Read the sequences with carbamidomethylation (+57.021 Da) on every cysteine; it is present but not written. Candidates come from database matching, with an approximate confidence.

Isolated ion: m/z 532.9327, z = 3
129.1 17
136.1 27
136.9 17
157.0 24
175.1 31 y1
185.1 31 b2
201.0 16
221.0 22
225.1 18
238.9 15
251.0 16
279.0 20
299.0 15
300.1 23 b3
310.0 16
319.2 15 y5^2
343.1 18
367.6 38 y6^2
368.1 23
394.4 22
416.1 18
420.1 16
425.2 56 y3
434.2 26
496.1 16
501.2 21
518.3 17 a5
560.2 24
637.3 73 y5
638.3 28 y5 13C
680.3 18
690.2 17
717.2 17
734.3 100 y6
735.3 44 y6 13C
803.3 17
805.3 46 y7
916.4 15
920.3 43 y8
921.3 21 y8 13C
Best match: IADVFMDAPPDIHR
Match probability: 0.99
Chemical formula: C71H109N19O21S | Precursor error: -0.2 ppm | Backbone bonds with an ion: 8 of 13 | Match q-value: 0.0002 | Protein: Patatin (Tery_1796, Q114L9) | Location: 257-270 | Taxon: Trichodesmium erythraeum | Residues the ladder does not order: I1-A2, V4-M6, P10-D11, I12-H13

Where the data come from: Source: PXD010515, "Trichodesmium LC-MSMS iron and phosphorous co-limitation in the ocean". Sample organism: Trichodesmium erythraeum IMS101. Sample details: strain: IMS101. Peptides were generated by digestion with trypsin. Measured on Orbitrap Fusion. Low-resolution MS/MS; allow 0.5 m/z on fragment masses.